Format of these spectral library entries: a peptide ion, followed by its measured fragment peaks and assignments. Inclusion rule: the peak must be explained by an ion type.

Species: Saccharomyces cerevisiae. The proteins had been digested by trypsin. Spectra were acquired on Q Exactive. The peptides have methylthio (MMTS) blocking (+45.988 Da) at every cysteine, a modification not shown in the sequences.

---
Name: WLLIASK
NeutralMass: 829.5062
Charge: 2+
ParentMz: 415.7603
ions:
  84.081: 24.39  # Imm-K-NH3
  86.097: 100.00  # Imm-L/I
  129.102: 29.49  # y_1-H2O
  130.086: 11.47  # y_1-NH3
  147.112: 14.37  # y_1
  159.091: 41.31  # Imm-W
  199.180: 13.81  # LL-CO internal
  201.123: 12.13  # y_4-NH3++
  216.133: 3.10  # y_2-H2O
  227.174: 8.97  # LL internal
  234.144: 20.67  # y_2
  272.176: 31.49  # a_2
  298.211: 4.30  # LIA internal
  300.171: 4.15  # b_2
  305.181: 21.64  # y_3
  407.245: 5.40  # p-NH3++
  418.264: 13.43  # y_4
  531.347: 28.86  # y_5
  644.432: 22.61  # y_6
Reliability: 0.99

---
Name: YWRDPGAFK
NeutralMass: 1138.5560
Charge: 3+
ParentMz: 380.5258
ions:
  84.081: 27.00  # Imm-K-NH3
  101.107: 1.62  # Imm-K
  120.081: 37.74  # Imm-F
  129.102: 29.27  # y_1-H2O
  130.086: 17.43  # y_1-NH3
  136.075: 100.00  # Imm-Y
  147.112: 25.05  # y_1
  155.081: 1.44  # PG internal
  159.091: 6.50  # Imm-W
  226.118: 6.81  # PGA internal
  260.150: 2.98  # y_5++
  272.134: 4.18  # RD internal
  276.169: 3.41  # y_2-H2O
  294.180: 10.70  # y_2
  311.142: 4.50  # b_4++
  322.153: 4.10  # a_2
  343.187: 2.83  # WR internal
  365.217: 3.62  # y_3
  373.186: 3.55  # PGAF internal
  395.713: 7.34  # y_7++
  422.240: 6.57  # y_4
  458.213: 25.39  # WRD internal
  488.752: 11.35  # y_8++
  519.292: 20.41  # y_5
  621.274: 4.91  # b_4
Reliability: 0.99

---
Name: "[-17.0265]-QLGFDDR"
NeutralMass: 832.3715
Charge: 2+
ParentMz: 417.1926
ions:
  84.045: 12.71  # a_1
  86.097: 100.00  # Imm-L/I
  101.071: 7.07  # Imm-Q
  120.080: 38.18  # Imm-F
  175.118: 17.79  # y_1
  197.128: 21.06  # a_2
  225.122: 6.33  # b_2
  290.143: 14.53  # y_2
  405.171: 21.24  # y_3
  609.260: 11.00  # y_5
Reliability: 0.95